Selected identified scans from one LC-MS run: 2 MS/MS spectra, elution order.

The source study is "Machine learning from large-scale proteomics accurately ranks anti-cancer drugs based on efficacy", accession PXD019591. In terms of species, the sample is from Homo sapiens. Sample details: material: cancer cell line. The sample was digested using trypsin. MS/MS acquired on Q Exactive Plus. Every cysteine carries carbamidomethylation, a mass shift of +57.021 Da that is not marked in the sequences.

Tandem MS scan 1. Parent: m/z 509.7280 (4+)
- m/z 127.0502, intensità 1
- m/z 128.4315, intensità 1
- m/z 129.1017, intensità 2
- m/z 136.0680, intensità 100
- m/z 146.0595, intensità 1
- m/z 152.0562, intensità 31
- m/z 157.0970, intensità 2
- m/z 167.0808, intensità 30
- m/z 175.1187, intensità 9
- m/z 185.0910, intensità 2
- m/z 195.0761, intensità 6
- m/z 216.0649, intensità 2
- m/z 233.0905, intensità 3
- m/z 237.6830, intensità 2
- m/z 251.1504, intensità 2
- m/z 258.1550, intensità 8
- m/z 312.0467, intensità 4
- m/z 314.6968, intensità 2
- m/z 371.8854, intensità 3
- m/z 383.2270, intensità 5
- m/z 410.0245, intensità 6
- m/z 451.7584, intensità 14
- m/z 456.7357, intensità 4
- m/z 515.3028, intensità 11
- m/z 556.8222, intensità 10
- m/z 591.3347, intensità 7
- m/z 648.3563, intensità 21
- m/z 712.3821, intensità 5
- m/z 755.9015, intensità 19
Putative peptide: YS[+79.9663]PSQNS[+79.9663]PIHHIPSRR, probable, 95%
Formula: C81H128N28O30P2; Precursor neutral mass: 2034.883 Da; Order taken from the database: Y1-S7, P8-I9, P13-R15
Fragment matches: y11-H3PO4++ = 648.3563; y13-H3PO4++ = 755.9015; y7++ = 451.7584; y4 = 515.3028; y9++ = 556.8222; y1 = 175.1187; y4++ = 258.1550; y10-H3PO4++ = 591.3347; y6++ = 383.2270; y12-H3PO4++ = 712.3821; b2-H3PO4 = 233.0905; y5++ = 314.6968

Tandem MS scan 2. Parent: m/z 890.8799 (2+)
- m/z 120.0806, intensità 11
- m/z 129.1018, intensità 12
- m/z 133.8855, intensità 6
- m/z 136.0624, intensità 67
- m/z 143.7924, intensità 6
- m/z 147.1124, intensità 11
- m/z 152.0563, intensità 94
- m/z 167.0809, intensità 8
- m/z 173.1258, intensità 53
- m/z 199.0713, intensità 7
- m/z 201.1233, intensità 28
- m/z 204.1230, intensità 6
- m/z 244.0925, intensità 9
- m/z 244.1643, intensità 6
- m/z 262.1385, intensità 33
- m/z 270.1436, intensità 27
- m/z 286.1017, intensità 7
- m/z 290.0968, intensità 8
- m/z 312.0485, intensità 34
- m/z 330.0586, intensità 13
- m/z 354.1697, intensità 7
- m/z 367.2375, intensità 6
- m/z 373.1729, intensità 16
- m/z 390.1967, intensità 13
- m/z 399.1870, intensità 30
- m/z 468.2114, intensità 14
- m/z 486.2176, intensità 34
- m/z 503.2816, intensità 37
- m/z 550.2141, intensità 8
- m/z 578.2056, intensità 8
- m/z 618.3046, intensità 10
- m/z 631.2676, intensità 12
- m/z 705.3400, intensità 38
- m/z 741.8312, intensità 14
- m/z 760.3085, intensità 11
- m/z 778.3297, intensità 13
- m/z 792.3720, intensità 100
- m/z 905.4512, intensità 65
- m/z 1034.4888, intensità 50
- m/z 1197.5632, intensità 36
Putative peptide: SLS[+79.9663]ESYELSSDLQDK, probable, 90% / SLSES[+79.9663]YELSSDLQDK, unlikely, 10%
Same sequence; the site is what is uncertain.
Formula: C71H114N17O34P; Precursor neutral mass: 1779.745 Da; Order taken from the database: S1-L2, S3-S5
Fragment matches, assuming the first: y7 = 792.3720; y8 = 905.4512; a2 = 173.1258; y9 = 1034.4888; y6 = 705.3400; y4 = 503.2816; y10 = 1197.5632; b5-H3PO4 = 486.2176; y2 = 262.1385; b4-H3PO4 = 399.1870; b2 = 201.1233; b3-H3PO4 = 270.1436; y3-NH3 = 373.1729; y13-H3PO4++ = 741.8312; b7-H3PO4 = 778.3297; y3 = 390.1967; y1-H2O = 129.1018; y1 = 147.1124; y5 = 618.3046; internal QD = 244.0925; internal SSD = 290.0968